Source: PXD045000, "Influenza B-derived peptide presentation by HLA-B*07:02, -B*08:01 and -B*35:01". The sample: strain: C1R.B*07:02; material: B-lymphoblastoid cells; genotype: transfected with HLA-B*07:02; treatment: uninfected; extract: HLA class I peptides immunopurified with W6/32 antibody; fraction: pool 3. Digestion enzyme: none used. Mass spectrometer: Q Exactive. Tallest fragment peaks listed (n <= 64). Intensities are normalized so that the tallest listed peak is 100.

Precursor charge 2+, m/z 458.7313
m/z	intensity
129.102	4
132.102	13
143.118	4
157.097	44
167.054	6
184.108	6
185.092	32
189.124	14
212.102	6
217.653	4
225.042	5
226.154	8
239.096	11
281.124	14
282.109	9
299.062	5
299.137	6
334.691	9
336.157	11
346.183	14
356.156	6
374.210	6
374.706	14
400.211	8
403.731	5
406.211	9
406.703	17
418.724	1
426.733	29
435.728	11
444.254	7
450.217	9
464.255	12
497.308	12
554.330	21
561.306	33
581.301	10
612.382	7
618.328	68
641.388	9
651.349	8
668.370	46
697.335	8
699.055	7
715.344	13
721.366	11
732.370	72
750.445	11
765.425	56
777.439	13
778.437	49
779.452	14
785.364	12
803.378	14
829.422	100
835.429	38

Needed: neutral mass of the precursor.
Taking the proton mass 1.00728 off the m/z and then multiplying by 2 gives 915.448 Da.

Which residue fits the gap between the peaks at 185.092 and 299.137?
They sit 114.045 apart, and that matches asparagine (N) (residue mass 114.043).

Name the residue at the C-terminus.
L/I, leucine or isoleucine.

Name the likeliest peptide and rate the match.
1. SPNGPKM[Oxidation]GL (99%)

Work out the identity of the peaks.
132.102,y1
157.097,a2
184.108,internal PN-CO
185.092,b2
189.124,y2
212.102,internal PN
226.154,internal PK
281.124,b3-H2O
282.109,b3-NH3
299.137,b3
336.157,y3
356.156,b4
406.703,y8-NH3++
426.733,parent-CH4SO++
450.217,parent-NH3++
464.255,y4
497.308,y5-CH4SO
554.330,y6-CH4SO
561.306,y5
581.301,b6
618.328,y6
668.370,y7-CH4SO
715.344,y7-NH3
721.366,b8-CH4SO
732.370,y7
765.425,y8-CH4SO
785.364,b8
829.422,y8

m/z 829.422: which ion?
Identity of m/z 829.422: y8 - the last 8 residues (PNGPKMGL), charge 1+.